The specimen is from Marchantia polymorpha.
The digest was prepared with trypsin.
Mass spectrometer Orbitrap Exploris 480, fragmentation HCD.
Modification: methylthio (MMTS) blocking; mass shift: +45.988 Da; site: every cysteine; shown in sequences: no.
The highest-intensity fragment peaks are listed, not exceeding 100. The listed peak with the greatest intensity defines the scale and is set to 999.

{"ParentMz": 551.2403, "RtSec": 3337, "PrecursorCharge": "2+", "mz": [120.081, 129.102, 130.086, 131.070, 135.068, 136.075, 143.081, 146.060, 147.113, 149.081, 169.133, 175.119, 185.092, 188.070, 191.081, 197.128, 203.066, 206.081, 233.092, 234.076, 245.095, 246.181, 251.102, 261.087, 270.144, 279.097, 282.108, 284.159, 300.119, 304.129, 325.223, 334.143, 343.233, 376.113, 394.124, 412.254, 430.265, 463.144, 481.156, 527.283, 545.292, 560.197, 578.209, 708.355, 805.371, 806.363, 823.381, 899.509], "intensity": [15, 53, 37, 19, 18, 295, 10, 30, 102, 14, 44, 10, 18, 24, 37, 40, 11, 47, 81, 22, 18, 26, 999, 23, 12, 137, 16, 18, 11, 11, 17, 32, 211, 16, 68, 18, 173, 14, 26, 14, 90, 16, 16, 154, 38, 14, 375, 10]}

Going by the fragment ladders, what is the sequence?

Charge 2+ and m/z 551.2403 put the neutral mass of the precursor at 1100.466 Da.

Stepping through the y ions from the C-terminus, beginning from water plus a proton (19.018):
y1 147.113: +128.095 = K
y2 246.181: +99.068 = V
y3 343.233: +97.052 = P
y4 430.265: +87.032 = S
y5 545.292: +115.027 = D
y6 708.355: +163.063 = Y
y7 823.381: +115.026 = D
Whole peptide (MH+) minus the last y ion: 278.09 = a gap (could be D + Y, or F + M, or M + M(+15.99), in either order)

The b series is read from the N-terminus and starts from a proton (1.007):
b2 279.097: +278.090 = a gap (could be D + Y, or F + M, or M + M(+15.99), in either order)
b3 394.124: +115.027 = D

Together the steps give {278.090}DYDSPVK, with each open stretch written as its mass.

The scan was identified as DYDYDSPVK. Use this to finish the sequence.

Gap 278.090 -> DY (278.090)
Whole peptide: calculated 1100.466 Da, measured 1100.466.

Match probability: 99%
Fragment matches:
  147.11 y(1)
  246.18 y(2)
  343.23 y(3)
  430.27 y(4)
  545.29 y(5)
  708.36 y(6)
  823.38 y(7)
  279.10 b(2)
  394.12 b(3)
  129.10 y(1)-H2O
  130.09 y(1)-NH3
  325.22 y(3)-H2O
  412.25 y(4)-H2O
  527.28 y(5)-H2O
  805.37 y(7)-H2O
  806.36 y(7)-NH3
  261.09 b(2)-H2O
  376.11 b(3)-H2O
  251.10 a(2)
  169.13 int PV-CO
  185.09 int SP
  197.13 int PV
  203.07 int DS
  282.11 int DSP-H2O
  284.16 int SPV
  300.12 int DSP
  481.16 int DYDS
  136.08 Y immonium